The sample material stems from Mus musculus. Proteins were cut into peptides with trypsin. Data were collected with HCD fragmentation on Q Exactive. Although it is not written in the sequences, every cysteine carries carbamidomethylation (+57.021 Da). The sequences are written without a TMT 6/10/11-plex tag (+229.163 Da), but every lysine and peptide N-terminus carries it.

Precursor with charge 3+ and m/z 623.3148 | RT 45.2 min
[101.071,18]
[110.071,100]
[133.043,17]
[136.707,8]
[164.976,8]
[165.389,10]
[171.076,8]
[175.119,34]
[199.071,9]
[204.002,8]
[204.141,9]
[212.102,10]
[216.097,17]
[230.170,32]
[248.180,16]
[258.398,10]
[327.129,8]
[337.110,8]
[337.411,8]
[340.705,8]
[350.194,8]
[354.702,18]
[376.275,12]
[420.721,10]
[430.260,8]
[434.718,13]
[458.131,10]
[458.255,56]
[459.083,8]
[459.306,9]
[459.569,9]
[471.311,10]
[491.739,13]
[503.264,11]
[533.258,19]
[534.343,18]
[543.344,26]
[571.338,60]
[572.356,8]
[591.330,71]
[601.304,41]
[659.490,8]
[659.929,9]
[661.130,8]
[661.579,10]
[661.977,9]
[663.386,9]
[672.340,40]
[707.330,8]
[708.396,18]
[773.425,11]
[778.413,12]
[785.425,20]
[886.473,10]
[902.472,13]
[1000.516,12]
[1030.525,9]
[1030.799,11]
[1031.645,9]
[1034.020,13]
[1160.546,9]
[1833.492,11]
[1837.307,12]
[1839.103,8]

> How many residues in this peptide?
Length: 15 residues.

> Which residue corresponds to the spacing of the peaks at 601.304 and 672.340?
Here the gap is 71.036, a match for alanine (A) with its residue mass of 71.037.

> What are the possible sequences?
NNIHCNTIAPNAGSR
ID confidence: firm

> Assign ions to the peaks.
immonium H: 110.071
immonium C(cam): 133.043
y1: 175.119
internal-PN: 212.102
internal-NT: 216.097
cleaved tag: 230.170
b4++: 354.702
a2: 430.260
b5++: 434.718
b2: 458.255
b6++: 491.739
b7-H2O++: 533.258
a3: 543.344
b3: 571.338
y6: 601.304
y7: 672.340
b4: 708.396
y8: 785.425
y9: 886.473
y10: 1000.516
y11: 1160.546

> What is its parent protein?
Peroxisomal multifunctional enzyme type 2 (Hsd17b4, P51660), residues 185 to 199.